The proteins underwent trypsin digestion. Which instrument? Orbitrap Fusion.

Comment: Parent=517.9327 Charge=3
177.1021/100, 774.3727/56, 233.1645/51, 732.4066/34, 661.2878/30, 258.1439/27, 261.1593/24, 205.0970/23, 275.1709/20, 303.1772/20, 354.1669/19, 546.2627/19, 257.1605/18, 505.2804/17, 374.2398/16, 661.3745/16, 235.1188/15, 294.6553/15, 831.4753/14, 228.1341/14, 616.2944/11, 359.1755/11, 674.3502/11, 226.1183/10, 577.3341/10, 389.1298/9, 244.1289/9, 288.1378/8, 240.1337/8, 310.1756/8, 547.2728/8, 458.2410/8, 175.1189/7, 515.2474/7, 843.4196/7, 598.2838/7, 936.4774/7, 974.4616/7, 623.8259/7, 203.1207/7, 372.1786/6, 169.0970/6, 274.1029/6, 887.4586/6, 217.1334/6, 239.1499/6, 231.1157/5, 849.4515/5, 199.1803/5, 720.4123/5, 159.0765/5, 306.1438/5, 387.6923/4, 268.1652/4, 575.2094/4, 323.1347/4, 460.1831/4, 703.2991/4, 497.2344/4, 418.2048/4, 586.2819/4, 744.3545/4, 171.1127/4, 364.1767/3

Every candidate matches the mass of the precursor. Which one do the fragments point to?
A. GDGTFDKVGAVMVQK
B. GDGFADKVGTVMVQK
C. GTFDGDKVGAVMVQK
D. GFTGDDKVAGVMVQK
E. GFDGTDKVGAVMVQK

GFTGDDKVAGVMVQK, candidate D. The number of matched b and y ions is 5 for A, 3 for B, 8 for C, 10 for D and 7 for E.

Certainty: 0.99
Explained peaks:
177.1021,a2
205.0970,b2
228.1341,internal VAG
257.1605,y2-H2O
258.1439,y2-NH3
274.1029,internal TGD
275.1709,y2
288.1378,b3-H2O
306.1438,b3
359.1755,internal MVQ
374.2398,y3
389.1298,internal TGDD
458.2410,internal VMVQ
460.1831,b5-H2O
505.2804,y4
575.2094,b6-H2O
623.8259,y12++
661.3745,y6
674.3502,y13++
703.2991,b7-H2O
732.4066,y7
831.4753,y8